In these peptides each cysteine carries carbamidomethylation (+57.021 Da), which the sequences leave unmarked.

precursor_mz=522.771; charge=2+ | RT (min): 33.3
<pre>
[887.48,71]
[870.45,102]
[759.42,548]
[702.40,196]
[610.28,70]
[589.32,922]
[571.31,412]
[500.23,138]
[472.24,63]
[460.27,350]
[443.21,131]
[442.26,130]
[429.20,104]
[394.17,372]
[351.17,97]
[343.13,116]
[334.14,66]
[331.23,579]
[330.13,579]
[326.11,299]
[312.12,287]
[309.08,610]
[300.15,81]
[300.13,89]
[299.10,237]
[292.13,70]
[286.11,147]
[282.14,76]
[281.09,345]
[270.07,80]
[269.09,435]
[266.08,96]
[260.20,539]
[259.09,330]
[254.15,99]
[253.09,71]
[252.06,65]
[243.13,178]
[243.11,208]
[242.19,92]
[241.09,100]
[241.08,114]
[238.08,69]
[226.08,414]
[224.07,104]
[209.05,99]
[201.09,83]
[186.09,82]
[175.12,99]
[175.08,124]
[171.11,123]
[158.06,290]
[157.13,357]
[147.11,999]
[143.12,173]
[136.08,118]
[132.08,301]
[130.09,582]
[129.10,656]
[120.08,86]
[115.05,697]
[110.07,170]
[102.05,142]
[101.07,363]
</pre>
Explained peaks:
- y1 +K, 147.11
- y2 +L, 260.20
- y3 +A, 331.23
- y4 +E, 460.27
- y5 +E, 589.32
- y6 +I, 702.40
- y7 +G, 759.42
- y8 +Q, 887.48
- b1 +(carb)-N, 158.06
- b2 +Q, 286.11
- b3 +G, 343.13
- y1-H2O, 129.10
- y1-NH3, 130.09
- y2-H2O, 242.19
- y4-H2O, 442.26
- y5-H2O, 571.31
- y8-NH3, 870.45
- b2-NH3, 269.09
- b3-NH3, 326.11
- internal GI-CO, 143.12
- internal GI, 171.11
- internal QG, 186.09
- internal EA, 201.09
- internal EE-H2O, 241.08
- internal IE, 243.13
- internal EE, 259.09
- internal GIE-H2O, 282.14
- internal GIE, 300.15
- internal EEA-H2O, 312.12
- internal EEA, 330.13
- internal GIEE, 429.20
- internal IEEA, 443.21
- imm Q, 101.07
- imm E, 102.05
Sequence: (carb)-NQGIEEALK
Reliability: very high, 99%
Next best: none close
PTMs: carbamylation on the N-terminus
Calculated mass: 1043.5247 Da
Protein match: Vinculin (VCL, P18206)
Observed mass: 1043.527 Da
Stretches of unproven order: none

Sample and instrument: The sample analysed here came from Homo sapiens. Sample details: clinical group: histologically normal; time: adult; material: platelets; extract: basic reversed-phase peptide fractionation; method: basic reversed-phase fractionation, LTQ Orbitrap Velos; fraction: 13. The proteins had been digested by trypsin. Fragmented by HCD.